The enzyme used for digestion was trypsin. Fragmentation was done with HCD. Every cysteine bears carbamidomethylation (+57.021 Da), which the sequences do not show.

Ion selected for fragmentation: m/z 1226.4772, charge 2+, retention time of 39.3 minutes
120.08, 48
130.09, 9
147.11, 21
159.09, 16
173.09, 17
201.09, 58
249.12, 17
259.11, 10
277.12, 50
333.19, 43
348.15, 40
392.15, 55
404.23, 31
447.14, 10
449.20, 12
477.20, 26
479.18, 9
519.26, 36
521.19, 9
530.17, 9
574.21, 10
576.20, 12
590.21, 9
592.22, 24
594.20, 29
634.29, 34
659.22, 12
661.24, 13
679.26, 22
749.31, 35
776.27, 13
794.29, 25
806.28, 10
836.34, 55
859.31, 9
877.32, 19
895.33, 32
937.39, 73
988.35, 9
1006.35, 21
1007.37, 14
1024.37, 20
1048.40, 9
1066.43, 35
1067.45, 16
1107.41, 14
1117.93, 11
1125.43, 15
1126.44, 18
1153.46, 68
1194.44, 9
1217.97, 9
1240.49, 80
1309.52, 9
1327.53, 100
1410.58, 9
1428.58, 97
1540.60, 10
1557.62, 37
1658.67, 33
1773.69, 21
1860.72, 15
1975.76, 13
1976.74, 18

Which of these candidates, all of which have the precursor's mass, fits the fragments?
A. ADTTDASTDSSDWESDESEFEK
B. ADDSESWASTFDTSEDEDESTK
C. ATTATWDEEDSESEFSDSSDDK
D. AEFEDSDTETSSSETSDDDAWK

Candidate D: AEFEDSDTETSSSETSDDDAWK. How many b and y ions match? 1 for A, 1 for B, 2 for C and 28 for D.

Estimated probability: 0.99
Assigned peaks: y(1) = 147.11, y(2) = 333.19, y(3) = 404.23, y(4) = 519.26, y(5) = 634.29, y(6) = 749.31, y(7) = 836.34, y(8) = 937.39, y(9) = 1066.43, y(10) = 1153.46, y(11) = 1240.49, y(12) = 1327.53, y(13) = 1428.58, y(14) = 1557.62, y(15) = 1658.67, y(16) = 1773.69, y(17) = 1860.72, y(18) = 1975.76, y(20)^2 = 1126.44, b(2) = 201.09, b(3) = 348.15, b(4) = 477.20, b(5) = 592.22, b(6) = 679.26, b(7) = 794.29, b(8) = 895.33, b(9) = 1024.37, b(10) = 1125.43, y(1)-NH3 = 130.09, y(12)-H2O = 1309.52, y(14)-NH3 = 1540.60, y(20)-NH3^2 = 1117.93, b(5)-H2O = 574.21, b(6)-H2O = 661.24, b(7)-H2O = 776.27, b(8)-H2O = 877.32, b(10)-H2O = 1107.41, b(11)-H2O = 1194.44, a(2) = 173.09, a(4) = 449.20, parent-NH3^2 = 1217.97, internal-EF-CO = 249.12, internal-EF-H2O = 259.11, internal-EF = 277.12, internal-FED = 392.15, internal-EDSD = 447.14, internal-FEDS = 479.18, internal-EFED = 521.19, imm(F) = 120.08, imm(W) = 159.09, y(18)+i = 1976.74